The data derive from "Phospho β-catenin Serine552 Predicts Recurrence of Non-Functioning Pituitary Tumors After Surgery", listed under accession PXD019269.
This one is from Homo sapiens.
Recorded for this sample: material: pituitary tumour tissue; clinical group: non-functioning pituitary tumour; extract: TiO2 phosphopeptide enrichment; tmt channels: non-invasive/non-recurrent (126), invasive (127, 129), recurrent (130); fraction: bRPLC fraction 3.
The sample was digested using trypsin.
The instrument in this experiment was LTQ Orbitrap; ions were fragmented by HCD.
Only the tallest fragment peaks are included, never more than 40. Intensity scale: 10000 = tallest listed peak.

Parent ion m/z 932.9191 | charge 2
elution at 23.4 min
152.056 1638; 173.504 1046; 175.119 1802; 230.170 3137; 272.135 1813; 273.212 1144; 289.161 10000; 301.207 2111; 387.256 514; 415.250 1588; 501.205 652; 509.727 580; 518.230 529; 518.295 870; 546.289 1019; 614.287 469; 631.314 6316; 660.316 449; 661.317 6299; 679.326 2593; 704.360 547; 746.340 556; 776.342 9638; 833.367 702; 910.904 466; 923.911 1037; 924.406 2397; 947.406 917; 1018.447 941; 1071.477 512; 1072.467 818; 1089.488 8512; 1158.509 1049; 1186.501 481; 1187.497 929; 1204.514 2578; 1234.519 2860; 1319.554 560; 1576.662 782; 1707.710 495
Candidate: (tmt)-ANMDN(deam)GNATDINDNR (high)
Modified residues: a TMT 6/10/11-plex tag on the N-terminus and deamidation on N5
Theoretical neutral mass: 1863.8220 Da
Error: +0.9 ppm
Explained intensity: 89%
Bonds covered: 13 of 14
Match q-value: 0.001
Source protein: Kinesin heavy chain isoform 5A (KIF5A, Q12840)
Position in protein: 993-1007
Protein's organism: Homo sapiens
Measured neutral mass: 1863.824 Da
Assignments: y1+ at 175.119 | whole tag at 230.170 | y2-NH3+ at 272.135 | a1+ at 273.212 | y2+ at 289.161 | b1+ at 301.207 | a2+ at 387.256 | b2+ at 415.250 | y4-NH3+ at 501.205 | y4+ at 518.230 | a3+ at 518.295 | b3+ at 546.289 | y5-NH3+ at 614.287 | y5+ at 631.314 | b4+ at 661.317 | y6+ at 746.340 | b5+ at 776.342 | b6+ at 833.367 | parent-H2O++ at 923.911 | parent-NH3++ at 924.406 | b7+ at 947.406 | b8+ at 1018.447 | y10-H2O+ at 1071.477 | y10-NH3+ at 1072.467 | y10+ at 1089.488 | y11-H2O+ at 1186.501 | y11-NH3+ at 1187.497 | y11+ at 1204.514 | b10+ at 1234.519 | y12+ at 1319.554 | b13+ at 1576.662